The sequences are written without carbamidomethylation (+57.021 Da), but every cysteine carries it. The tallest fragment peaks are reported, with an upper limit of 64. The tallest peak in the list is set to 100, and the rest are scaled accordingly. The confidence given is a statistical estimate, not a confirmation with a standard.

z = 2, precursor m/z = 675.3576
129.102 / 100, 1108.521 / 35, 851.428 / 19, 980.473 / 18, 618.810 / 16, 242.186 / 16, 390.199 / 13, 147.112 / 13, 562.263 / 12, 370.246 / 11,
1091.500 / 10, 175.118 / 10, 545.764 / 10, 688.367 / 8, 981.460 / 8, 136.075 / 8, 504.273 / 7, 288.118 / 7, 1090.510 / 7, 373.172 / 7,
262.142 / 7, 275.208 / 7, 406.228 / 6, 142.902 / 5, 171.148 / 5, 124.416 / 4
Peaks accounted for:
* 147.112 = y(1) +K
* 262.142 = y(2) +D
* 390.199 = y(3) +Q
* 688.367 = y(6) +NAL
* 851.428 = y(7) +Y
* 980.473 = y(8) +E
* 1108.521 = y(9) +Q
* 618.810 = y(10)++ +K
* 242.186 = b(2) +LK
* 370.246 = b(3) +Q
* 129.102 = y(1)-H2O
* 373.172 = y(3)-NH3
* 1090.510 = y(9)-H2O
* 1091.500 = y(9)-NH3
* 545.764 = y(9)-H2O++
* 136.075 = Y immonium
Likeliest peptide: LKQEYNALQDK (near certain, 99%)
Mass error: +1.5 ppm
Intensity explained: 81%
Observed mass: 1348.701 Da
Order taken from the database: N6-L8

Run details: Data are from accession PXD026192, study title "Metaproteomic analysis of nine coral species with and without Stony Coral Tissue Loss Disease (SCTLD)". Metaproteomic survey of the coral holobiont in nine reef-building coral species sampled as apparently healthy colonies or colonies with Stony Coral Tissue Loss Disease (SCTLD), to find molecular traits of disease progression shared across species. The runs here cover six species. Experimental condition: organism: Meandrina meandrites; material: coral nubbin (tissue with skeleton). The digestion used trypsin. Tandem mass spectra were obtained on Orbitrap Fusion Lumos.